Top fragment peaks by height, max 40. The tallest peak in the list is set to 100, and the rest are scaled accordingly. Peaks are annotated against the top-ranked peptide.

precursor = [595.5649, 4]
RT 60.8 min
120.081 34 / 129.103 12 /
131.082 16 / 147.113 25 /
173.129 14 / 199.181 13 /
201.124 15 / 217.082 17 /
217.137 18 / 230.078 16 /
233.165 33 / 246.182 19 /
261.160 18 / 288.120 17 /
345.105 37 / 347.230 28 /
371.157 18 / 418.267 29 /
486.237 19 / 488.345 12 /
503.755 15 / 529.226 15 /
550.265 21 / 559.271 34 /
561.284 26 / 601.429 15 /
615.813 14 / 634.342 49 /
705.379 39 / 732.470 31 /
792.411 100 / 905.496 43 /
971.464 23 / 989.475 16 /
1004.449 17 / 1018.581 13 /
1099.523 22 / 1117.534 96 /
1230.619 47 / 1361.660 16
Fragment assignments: y1 (147.113), y2 (246.182), y3 (347.230), y4 (418.267), y6 (634.342), y7 (705.379), y8 (792.411), y9 (905.496), y10 (1018.581), b2 (261.160), b4 (561.284), b8 (989.475), b9 (1117.534), b9 2+ (559.271), b10 (1230.619), b10 2+ (615.813), b11 (1361.660), y1-H2O (129.103), y4-NH3 2+ (201.124), b8-H2O (971.464), b8-H2O 2+ (486.237), b9-H2O (1099.523), b9-H2O 2+ (550.265), a2 (233.165), internal SE (217.082), internal ASE (288.120), Imm-F (120.081)
Putative peptide: IFYHPETTQLMILSASEATVK (confidence 99%)
PTMs: none | Formula: C108H171N25O33S | Mass error: +4.7 ppm | Bond coverage: 14 of 20 | Measured neutral mass: 2378.230 Da | Order taken from the database: I1-F2, Y3-H4, P5-T8, S16-E17

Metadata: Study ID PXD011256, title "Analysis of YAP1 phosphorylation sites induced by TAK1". The biological source of the sample is Homo sapiens. Recorded for this sample: strain: HEK293T; material: cells; genotype: Flag-YAP with HA-TAK1 overexpression; extract: anti-Flag immunoprecipitate (YAP). The protease here was trypsin. Spectra were recorded on LTQ Orbitrap Elite using HCD fragmentation.